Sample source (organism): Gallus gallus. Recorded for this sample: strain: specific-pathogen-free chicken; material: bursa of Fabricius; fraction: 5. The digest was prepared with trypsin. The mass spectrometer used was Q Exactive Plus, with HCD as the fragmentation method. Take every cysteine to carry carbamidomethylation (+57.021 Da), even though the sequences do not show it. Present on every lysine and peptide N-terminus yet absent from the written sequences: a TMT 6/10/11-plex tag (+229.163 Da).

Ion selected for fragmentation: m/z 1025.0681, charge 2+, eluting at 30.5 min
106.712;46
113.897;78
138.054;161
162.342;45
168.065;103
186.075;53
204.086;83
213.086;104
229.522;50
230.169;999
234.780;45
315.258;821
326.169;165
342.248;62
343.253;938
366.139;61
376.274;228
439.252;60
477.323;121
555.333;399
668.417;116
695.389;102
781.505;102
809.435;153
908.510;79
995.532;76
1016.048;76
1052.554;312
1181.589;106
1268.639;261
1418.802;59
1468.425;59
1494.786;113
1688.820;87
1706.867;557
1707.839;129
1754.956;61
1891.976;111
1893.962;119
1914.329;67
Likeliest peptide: IPDLLSEGSVNSMTK - 0.99
Modifications: only the fixed ones; Error: -0.6 ppm; Bond coverage: 12 of 14; Residues whose order the peaks leave open: P2-D3, S12-M13
Annotated peaks:
106.712;46 <?>
113.897;78 <?>
138.054;161 <?>
162.342;45 <?>
168.065;103 <?>
186.075;53 <?>
204.086;83 <?>
213.086;104 <int PD>
229.522;50 <?>
230.169;999 <tag ion>
234.780;45 <?>
315.258;821 <a1>
326.169;165 <int PDL>
342.248;62 <?>
343.253;938 <b1>
366.139;61 <?>
376.274;228 <y1>
439.252;60 <int PDLL>
477.323;121 <y2>
555.333;399 <b3>
668.417;116 <b4>
695.389;102 <y4>
781.505;102 <b5>
809.435;153 <y5>
908.510;79 <y6>
995.532;76 <y7>
1016.048;76 <precursor-H2O 2+>
1052.554;312 <y8>
1181.589;106 <y9>
1268.639;261 <y10>
1418.802;59 <?>
1468.425;59 <?>
1494.786;113 <y12>
1688.820;87 <?>
1706.867;557 <y14>
1707.839;129 <?>
1754.956;61 <?>
1891.976;111 <?>
1893.962;119 <?>
1914.329;67 <?>